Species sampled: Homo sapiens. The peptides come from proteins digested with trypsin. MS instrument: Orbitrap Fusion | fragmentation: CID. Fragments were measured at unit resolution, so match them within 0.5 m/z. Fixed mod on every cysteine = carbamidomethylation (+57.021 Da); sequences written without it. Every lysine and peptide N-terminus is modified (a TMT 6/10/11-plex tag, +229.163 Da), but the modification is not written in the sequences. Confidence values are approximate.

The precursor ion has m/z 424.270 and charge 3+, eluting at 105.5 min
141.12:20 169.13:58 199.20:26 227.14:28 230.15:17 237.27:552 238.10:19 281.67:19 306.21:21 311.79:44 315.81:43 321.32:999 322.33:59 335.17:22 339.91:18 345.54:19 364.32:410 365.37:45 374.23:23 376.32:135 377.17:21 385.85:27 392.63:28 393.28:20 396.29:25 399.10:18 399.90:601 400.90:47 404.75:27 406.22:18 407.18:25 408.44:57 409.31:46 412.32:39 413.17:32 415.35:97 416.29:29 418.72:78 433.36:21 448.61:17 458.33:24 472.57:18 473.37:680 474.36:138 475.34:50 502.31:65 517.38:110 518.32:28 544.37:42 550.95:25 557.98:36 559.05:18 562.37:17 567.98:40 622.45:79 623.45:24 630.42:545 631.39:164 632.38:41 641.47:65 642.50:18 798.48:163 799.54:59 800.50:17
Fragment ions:
y1	376.32
y2	473.37
y2^2+	237.27
y3	544.37
y4	641.47
y4^2+	321.32
b3	517.38
b4	630.42
b4^2+	315.81
b5^2+	364.32
b6	798.48
b6^2+	399.90
y1 iso1	377.17
y2 iso1	474.36
b3 iso1	518.32
b4 iso1	631.39
y4 iso1	642.50
b6 iso1	799.54
Sequences that fit:
1) VGMIPAPK (firm, 99%)
Chemical formula: C53[13C]8H105N11[15N]2O13S | Cleavages seen: 5 of 7 | Source protein: SURP and G-patch domain-containing protein 2 (SUGP2, Q8IX01) | Organism: Homo sapiens